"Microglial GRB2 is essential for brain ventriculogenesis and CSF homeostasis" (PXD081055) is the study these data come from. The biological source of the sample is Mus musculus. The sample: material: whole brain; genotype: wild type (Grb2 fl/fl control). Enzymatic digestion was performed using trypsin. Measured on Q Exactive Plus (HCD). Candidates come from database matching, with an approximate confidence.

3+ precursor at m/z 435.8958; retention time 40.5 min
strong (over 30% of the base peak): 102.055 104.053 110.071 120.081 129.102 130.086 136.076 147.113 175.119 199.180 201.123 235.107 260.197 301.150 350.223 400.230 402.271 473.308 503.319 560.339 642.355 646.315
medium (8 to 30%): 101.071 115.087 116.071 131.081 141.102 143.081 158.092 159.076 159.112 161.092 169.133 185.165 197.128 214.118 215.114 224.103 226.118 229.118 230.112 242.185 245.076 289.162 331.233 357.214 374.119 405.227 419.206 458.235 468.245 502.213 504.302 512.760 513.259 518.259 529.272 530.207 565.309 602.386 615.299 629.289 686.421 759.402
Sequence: LKDEEMSAAAIK
Assignment confidence: confident, 99%
Modifications: none | Theoretical neutral mass: 1304.6646 Da | Intensity explained: 40% | Bond coverage: 9 of 11 | Protein match: Rho-associated protein kinase 2 (Rock2, P70336) | Residues: 1006-1017 | Organism: Mus musculus | Measured neutral mass: 1304.666 Da
Labelled peaks: [(147.113, "y(1)"), (260.197, "y(2)"), (331.233, "y(3)"), (402.271, "y(4)"), (473.308, "y(5)"), (560.339, "y(6)"), (242.185, "b(2)"), (357.214, "b(3)"), (615.299, "b(5)"), (129.102, "y(1)-H2O"), (130.086, "y(1)-NH3"), (468.245, "b(4)-H2O"), (214.118, "AAA internal"), (230.112, "SAA internal"), (301.150, "SAAA internal"), (374.119, "DEE internal"), (502.213, "KDEE internal"), (102.055, "imm E"), (104.053, "imm M")]